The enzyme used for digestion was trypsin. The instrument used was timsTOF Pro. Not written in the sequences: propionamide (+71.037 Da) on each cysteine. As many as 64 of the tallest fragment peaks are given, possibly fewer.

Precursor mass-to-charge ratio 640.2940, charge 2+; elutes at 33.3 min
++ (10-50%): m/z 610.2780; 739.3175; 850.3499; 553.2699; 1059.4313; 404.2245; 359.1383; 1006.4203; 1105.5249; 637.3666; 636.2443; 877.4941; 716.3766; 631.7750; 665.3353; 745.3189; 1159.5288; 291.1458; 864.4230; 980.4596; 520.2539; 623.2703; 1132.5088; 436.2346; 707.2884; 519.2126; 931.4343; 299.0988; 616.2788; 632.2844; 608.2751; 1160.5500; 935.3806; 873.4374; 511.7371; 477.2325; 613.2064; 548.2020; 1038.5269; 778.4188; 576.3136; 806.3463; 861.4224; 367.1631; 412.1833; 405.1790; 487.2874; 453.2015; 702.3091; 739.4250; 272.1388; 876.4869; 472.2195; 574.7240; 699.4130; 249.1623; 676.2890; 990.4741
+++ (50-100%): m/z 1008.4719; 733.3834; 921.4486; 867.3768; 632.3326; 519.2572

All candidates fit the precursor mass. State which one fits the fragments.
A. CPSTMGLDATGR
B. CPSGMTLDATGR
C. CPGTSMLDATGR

Option B: CPSGMTLDATGR. b and y ions matched to peaks: 8 for A, 10 for B and 6 for C.

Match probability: 99%
Peak annotations: 359.1383 b3; 404.2245 y4; 519.2572 y5; 553.2699 y11++; 631.7750 prec-NH3++; 632.3326 y6; 733.3834 y7; 864.4230 y8; 921.4486 y9; 990.4741 y10-H2O; 1008.4719 y10; 1105.5249 y11